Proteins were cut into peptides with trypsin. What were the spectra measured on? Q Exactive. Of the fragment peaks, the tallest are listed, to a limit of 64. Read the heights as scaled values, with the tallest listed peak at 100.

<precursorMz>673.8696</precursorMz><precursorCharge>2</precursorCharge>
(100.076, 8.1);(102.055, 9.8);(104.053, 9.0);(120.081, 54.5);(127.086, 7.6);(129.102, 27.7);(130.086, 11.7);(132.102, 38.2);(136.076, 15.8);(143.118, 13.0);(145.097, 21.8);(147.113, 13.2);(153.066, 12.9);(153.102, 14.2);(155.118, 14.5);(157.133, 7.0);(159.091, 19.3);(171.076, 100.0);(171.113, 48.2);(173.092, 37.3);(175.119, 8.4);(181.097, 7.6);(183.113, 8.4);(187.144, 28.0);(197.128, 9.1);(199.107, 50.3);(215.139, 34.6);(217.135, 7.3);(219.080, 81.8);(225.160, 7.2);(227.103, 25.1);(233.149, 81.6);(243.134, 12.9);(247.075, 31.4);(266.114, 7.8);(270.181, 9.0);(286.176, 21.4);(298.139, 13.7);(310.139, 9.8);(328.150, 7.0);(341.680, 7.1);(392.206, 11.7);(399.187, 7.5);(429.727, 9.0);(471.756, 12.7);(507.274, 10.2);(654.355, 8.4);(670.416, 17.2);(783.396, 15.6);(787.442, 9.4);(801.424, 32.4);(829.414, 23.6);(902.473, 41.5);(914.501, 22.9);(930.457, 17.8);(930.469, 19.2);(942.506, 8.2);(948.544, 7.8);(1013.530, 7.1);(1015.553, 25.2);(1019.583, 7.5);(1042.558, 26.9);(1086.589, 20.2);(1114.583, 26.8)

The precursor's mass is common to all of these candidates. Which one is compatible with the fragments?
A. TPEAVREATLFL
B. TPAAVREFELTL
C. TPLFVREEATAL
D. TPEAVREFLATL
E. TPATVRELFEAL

Option D. The b and y ion matches total 9 for A, 4 for B, 2 for C, 12 for D and 3 for E.

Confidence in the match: 99%
Peak assignments: imm E (102.06); imm F (120.08); y1 (132.10); a2 (171.11); b2-18 (181.10); b2 (199.11); y2-18 (215.14); y2 (233.15); y3-18 (286.18); internal PEA (298.14); b3-18 (310.14); b3 (328.15); b7^2 (392.21); b4 (399.19); b6 (654.36); b7 (783.40); a8 (902.47); b8 (930.47); y8 (948.54); y9 (1019.58); a10 (1086.59); b10 (1114.58)